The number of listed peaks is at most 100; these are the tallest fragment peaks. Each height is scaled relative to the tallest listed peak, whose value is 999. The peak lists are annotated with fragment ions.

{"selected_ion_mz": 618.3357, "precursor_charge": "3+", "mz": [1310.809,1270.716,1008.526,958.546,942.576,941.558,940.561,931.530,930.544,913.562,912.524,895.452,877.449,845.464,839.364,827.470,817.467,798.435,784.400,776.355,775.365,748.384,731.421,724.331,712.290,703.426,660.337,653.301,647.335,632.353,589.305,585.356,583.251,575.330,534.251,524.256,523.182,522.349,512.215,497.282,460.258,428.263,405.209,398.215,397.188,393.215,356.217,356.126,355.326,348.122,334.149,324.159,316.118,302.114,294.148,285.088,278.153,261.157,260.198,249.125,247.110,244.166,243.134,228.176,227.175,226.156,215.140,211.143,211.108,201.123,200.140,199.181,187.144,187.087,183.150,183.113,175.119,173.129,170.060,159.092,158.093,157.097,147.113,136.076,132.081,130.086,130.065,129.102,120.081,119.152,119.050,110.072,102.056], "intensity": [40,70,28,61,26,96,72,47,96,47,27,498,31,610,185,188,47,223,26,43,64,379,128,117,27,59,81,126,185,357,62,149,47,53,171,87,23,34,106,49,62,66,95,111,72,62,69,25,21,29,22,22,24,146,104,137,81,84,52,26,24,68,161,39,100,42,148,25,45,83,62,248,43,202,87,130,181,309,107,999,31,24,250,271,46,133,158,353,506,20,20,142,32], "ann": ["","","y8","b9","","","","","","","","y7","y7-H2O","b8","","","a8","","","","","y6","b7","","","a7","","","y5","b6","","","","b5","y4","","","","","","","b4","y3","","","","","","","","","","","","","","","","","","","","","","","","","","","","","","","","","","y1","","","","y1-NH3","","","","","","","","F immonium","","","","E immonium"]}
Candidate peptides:
- RLSAFGVNIFTLETER - almost certain, 99%
Molecular formula: C83H133N23O25; Mass error: +0.5 ppm; Share of listed intensity explained: 32%; Bond coverage: 11 of 15; Protein's organism: Bacillus subtilis

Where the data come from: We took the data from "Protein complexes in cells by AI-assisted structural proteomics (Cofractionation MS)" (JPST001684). Species sampled: Bacillus subtilis subsp. subtilis str. 168. Conditions of this sample: strain: 168. Protease: trypsin. The experiment used Q Exactive as its mass spectrometer.